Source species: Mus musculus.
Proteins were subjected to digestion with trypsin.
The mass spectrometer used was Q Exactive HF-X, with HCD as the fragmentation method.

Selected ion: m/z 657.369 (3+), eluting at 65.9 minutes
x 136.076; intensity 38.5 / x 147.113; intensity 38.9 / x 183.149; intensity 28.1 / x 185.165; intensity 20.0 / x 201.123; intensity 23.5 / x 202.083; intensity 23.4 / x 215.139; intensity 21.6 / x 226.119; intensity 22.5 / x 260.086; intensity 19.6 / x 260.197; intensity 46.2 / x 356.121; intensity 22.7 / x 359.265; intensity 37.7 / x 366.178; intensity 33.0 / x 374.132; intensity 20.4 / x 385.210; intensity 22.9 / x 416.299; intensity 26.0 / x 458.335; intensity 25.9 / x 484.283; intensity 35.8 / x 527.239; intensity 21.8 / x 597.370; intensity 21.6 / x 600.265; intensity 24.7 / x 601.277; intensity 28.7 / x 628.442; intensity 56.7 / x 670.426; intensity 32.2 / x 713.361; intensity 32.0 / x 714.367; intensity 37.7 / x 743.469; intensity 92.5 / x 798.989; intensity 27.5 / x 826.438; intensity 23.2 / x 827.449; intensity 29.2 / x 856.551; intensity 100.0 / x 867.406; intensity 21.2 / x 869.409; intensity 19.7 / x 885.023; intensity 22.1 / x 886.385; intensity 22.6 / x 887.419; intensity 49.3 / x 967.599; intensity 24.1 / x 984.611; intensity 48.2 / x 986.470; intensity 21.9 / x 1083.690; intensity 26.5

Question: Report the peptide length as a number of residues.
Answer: The peptide has 20 residues.

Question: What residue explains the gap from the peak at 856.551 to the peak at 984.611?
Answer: The distance between the peaks is 128.060, which fits the residue mass of glutamine (Q), 128.059.

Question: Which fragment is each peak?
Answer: 147.11 [y1 +K]; 260.20 [y2 +L]; 359.27 [y3 +V]; 458.34 [y4 +V]; 628.44 [y6 +GL]; 743.47 [y7 +D]; 856.55 [y8 +I]; 984.61 [y9 +Q]; 1083.69 [y10 +V]; 670.43 [y12²⁺ +KQ]; 798.99 [y15²⁺ +SAV]; 202.08 [b3 +GGS]; 374.13 [b5 +GD]; 887.42 [b10]; 597.37 [y11-H2O²⁺]; 356.12 [b5-H2O]; 869.41 [b10-H2O]; 260.09 [int(SGD)]; 385.21 [int(DGLV)]

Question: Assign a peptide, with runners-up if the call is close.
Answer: GGSGDSAVKQVQIDGLVVLK (confidence 0.99)

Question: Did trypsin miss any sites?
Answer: 1 skipped, after K9.

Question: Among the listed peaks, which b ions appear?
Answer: b3, b5 and b10.